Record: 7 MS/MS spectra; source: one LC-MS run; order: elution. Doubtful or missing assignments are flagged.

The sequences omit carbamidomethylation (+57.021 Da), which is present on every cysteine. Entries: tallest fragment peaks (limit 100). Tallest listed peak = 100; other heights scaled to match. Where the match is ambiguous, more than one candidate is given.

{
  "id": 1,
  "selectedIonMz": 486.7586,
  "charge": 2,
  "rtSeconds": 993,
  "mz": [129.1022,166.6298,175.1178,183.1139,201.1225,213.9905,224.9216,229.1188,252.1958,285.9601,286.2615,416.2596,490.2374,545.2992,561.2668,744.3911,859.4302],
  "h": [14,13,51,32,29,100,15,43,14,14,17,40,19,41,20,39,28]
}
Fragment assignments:
mz,ion
175.1178,y1
201.1225,a2
229.1188,b2
416.2596,y4
545.2992,y5
744.3911,y7
859.4302,y8
Putative peptide: LDAQEAAVR (0.99)
Modified residues: none
Monoisotopic mass: 971.5036 Da
Share of listed intensity explained: 51%

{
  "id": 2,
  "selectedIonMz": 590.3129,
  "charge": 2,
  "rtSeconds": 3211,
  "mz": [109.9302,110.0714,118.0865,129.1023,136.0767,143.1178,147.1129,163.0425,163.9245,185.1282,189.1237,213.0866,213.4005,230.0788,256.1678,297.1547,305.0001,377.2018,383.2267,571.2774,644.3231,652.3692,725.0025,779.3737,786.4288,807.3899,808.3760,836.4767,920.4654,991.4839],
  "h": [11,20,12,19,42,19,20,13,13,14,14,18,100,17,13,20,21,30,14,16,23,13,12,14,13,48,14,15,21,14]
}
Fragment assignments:
mz,ion
118.0865,y1
136.0767,imm. Y
189.1237,y2
256.1678,int. LAA
644.3231,b6
807.3899,b7
920.4654,b8
991.4839,b9
Putative peptide: MRDAVAYLAAV (0.99)
Modified residues: none
Monoisotopic mass: 1178.6118 Da
Share of listed intensity explained: 30%

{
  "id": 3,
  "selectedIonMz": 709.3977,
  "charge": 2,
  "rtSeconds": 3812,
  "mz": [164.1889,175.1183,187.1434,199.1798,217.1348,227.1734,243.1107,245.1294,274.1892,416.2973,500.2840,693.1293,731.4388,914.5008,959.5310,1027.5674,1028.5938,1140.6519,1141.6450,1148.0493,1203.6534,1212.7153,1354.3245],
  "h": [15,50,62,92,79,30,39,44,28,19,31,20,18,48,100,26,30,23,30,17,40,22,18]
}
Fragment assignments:
mz,ion
175.1183,y1
187.1434,a2
416.2973,y3
731.4388,y6
959.5310,y8
1203.6534,y10
Putative peptide: TLPFPMLSDIKR (0.90)
Modified residues: none
Monoisotopic mass: 1416.7799 Da
Share of listed intensity explained: 33%

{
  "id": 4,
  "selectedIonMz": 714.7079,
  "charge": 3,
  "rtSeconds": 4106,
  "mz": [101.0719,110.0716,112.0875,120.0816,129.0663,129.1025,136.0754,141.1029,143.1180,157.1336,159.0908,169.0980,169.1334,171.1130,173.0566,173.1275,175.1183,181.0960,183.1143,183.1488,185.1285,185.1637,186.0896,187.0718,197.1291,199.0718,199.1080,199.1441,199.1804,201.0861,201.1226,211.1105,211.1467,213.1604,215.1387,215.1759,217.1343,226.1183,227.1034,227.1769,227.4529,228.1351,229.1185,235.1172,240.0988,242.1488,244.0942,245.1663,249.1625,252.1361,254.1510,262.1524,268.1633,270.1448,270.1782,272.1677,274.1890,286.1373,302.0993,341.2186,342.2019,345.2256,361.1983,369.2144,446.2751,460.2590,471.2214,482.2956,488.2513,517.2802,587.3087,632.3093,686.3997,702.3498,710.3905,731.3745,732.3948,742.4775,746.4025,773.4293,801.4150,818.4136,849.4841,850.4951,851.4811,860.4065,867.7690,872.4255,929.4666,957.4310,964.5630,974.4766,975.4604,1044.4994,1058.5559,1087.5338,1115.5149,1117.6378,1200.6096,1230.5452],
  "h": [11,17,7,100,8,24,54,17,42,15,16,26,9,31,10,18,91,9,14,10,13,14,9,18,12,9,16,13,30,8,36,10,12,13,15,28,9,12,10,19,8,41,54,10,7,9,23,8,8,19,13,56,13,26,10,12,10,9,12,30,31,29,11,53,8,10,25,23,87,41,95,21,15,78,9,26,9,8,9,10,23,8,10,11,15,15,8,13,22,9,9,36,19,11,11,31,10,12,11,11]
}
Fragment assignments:
mz,ion
112.0875,imm. R-NH3
120.0816,imm. F
143.1180,a2
171.1130,b2
175.1183,y1
228.1351,int. GAV
244.0942,int. ADG
252.1361,int. PTA-H2O
262.1524,y2
270.1448,int. PTA
302.0993,int. DAD
342.2019,int. IID
369.2144,int. PTAV
471.2214,y4-NH3
482.2956,int. PTAVI
488.2513,y4
587.3087,b6
686.3997,b7
702.3498,y6
801.4150,y7
929.4666,y9
1044.4994,y10
1115.5149,y11
1230.5452,y12
Putative peptide: GIFPTAVIIDADGAVDVPESR (0.99)
Modified residues: none
Monoisotopic mass: 2141.1004 Da
Share of listed intensity explained: 44%

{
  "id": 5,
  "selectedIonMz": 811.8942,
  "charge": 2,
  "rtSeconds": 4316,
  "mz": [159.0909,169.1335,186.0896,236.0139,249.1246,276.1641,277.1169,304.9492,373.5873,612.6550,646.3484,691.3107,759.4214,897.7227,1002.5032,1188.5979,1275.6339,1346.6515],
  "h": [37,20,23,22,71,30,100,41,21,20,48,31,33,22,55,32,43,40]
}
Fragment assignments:
mz,ion
159.0909,imm. W
249.1246,a2
276.1641,y2
277.1169,b2
646.3484,y5
759.4214,y6
1002.5032,y8
1188.5979,y9
1275.6339,y10
1346.6515,y11
Putative peptide: FEASWNELLQETR (0.99)
Modified residues: none
Monoisotopic mass: 1621.7736 Da
Share of listed intensity explained: 71%

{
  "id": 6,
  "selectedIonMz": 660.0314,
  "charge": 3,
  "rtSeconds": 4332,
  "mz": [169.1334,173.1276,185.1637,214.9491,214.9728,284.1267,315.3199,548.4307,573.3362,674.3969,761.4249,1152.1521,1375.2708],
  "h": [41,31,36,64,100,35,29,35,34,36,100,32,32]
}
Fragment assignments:
mz,ion
284.1267,int. PGE
573.3362,b5
674.3969,y5
761.4249,y6
Putative peptide: FTKPVFPGETLSTVIWR (0.60)

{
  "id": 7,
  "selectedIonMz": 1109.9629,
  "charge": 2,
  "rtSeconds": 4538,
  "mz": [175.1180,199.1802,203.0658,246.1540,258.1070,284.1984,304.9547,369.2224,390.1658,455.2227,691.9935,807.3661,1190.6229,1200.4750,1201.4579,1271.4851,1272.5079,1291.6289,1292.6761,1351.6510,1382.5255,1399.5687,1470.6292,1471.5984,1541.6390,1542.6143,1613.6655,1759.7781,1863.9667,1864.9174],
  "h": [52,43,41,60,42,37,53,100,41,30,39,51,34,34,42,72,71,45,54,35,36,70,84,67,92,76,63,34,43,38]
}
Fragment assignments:
mz,ion
175.1180,y1
203.0658,b2
246.1540,y2
807.3661,y7
1200.4750,y10
1382.5255,y12-NH3
1399.5687,y12
1470.6292,y13
1541.6390,y14
1759.7781,y16
Putative peptide: SDEQFAAAQADYDEAMTEAR (0.90)
Modified residues: none
Monoisotopic mass: 2217.9121 Da
Share of listed intensity explained: 35%

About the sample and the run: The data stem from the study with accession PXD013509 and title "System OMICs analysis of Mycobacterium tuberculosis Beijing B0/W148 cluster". The sample derives from Mycobacterium tuberculosis. Recorded for this sample: material: cells; medium: Middlebrook 7H9 with OADC; extract: whole-cell lysate, in-gel trypsin digest. Cleaved with trypsin. The experiment used Q Exactive as its mass spectrometer.